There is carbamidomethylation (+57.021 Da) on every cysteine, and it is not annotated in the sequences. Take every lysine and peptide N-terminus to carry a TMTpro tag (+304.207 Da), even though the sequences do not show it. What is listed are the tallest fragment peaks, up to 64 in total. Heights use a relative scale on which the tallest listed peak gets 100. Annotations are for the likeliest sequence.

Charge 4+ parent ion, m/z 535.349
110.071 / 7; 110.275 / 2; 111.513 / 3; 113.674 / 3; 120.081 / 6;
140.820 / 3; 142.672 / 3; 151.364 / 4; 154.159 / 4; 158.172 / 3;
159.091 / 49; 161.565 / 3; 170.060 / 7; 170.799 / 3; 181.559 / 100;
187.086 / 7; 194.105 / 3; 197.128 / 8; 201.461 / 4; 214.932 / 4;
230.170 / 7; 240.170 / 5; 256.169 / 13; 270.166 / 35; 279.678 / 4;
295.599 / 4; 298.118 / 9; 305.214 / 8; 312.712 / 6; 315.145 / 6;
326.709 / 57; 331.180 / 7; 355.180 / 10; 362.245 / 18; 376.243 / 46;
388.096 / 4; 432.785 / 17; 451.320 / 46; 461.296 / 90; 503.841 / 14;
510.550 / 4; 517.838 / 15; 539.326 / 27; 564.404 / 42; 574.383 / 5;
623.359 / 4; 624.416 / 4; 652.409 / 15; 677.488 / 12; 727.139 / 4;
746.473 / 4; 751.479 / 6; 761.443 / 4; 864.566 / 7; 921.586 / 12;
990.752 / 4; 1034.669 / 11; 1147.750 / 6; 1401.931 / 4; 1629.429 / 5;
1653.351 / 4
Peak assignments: 451.320 (y1 +K), 564.404 (y2 +I), 677.488 (y3 +I), 539.326 (b2 +PH), 270.166 (b2++), 652.409 (b3 +L), 326.709 (b3++), 751.479 (b4 +V), 376.243 (b4++), 864.566 (b5 +L), 432.785 (b5++), 921.586 (b6 +G), 461.296 (b6++), 1034.669 (b7 +L), 517.838 (b7++), 1147.750 (b8 +L), 574.383 (b8++), 624.416 (a3), 315.145 (internal WQ), 110.071 (imm H), 159.091 (imm W), 305.214 (whole tag)
Best match: PHLVLGLLWQIIK - almost certain, 99%
Modified residues: only the fixed ones
Formula: C92[13C]14H174N20[15N]4O21
Calculated monoisotopic mass: 2137.3636 Da
Intensity explained: 63%
Cleavages seen: 10 of 12
Residues whose order the peaks leave open: P1-H2, W9-Q10

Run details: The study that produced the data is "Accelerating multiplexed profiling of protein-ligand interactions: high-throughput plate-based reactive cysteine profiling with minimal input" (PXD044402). Organism(s): Homo sapiens. Sample conditions: strain: HEK293T; material: cell lysate; extract: DBIA-labelled cysteine peptides, streptavidin enrichment. Proteins were proteolysed with trypsin. Instrument and fragmentation method: Orbitrap Eclipse, HCD.